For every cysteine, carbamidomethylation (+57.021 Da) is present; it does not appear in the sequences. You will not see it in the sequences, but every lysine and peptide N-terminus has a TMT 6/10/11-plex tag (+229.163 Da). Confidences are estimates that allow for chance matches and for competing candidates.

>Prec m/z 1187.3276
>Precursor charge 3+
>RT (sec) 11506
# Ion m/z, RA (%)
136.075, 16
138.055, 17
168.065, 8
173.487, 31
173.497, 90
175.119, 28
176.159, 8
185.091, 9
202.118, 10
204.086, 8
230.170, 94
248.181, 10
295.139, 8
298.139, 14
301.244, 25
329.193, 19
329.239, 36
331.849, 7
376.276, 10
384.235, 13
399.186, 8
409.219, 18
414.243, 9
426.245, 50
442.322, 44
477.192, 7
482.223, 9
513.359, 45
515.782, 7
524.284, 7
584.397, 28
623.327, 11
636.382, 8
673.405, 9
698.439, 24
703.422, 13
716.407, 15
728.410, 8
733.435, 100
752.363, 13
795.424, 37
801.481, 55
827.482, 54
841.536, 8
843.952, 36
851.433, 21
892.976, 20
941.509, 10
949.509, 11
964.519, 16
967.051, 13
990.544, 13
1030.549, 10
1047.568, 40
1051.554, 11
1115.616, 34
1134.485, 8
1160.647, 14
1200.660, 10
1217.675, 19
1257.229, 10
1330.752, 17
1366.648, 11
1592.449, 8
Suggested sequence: VLAANEYGIGLPAETTEPVKVSEPPLPPGR - 0.99
Modified residues: only the fixed ones
Theoretical neutral mass: 3558.9703 Da
Precursor error: -2.6 ppm
Matched intensity: 64%
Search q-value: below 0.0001
Order not shown by the fragments: P12-E14, T15-E17, P18-V19, K20-V21, S22-E23, P25-L26, P28-G29
Ions assigned: 175.119 = y1 | 329.193 = y3 | 426.245 = y4 | 636.382 = y6 | 733.435 = y7 | 949.509 = y9 | 703.422 = y11^2+ | 801.481 = y13^2+ | 967.051 = y16^2+ | 1115.616 = y19^2+ | 1200.660 = y21^2+ | 329.239 = b1 | 442.322 = b2 | 513.359 = b3 | 584.397 = b4 | 698.439 = b5 | 827.482 = b6 | 990.544 = b7 | 1047.568 = b8 | 1160.647 = b9 | 1217.675 = b10 | 1330.752 = b11 | 409.219 = y4-NH3 | 716.407 = y7-NH3 | 515.782 = y10-H2O^2+ | 301.244 = a1 | 298.139 = internal-PAE | 399.186 = internal-PAET | 673.405 = internal-KVSE | 136.075 = imm Y | 230.170 = tag ion
Another precursor seems to contribute: YTEEVLSAEDPSQPPPPPLQHFLEQPVER, charge 3, m/z 1186.94; its peaks: 623.327 = b3 | 752.363 = b4 | 851.433 = b5 | 964.519 = b6 | 1051.554 = b7 | 1366.648 = b10

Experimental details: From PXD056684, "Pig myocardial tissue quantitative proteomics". Sampled organism(s): Sus scrofa domesticus. Recorded for this sample: strain: Large White; material: myocardial tissue. Peptides were generated by digestion with trypsin. How were the spectra acquired? On Orbitrap Fusion, using HCD.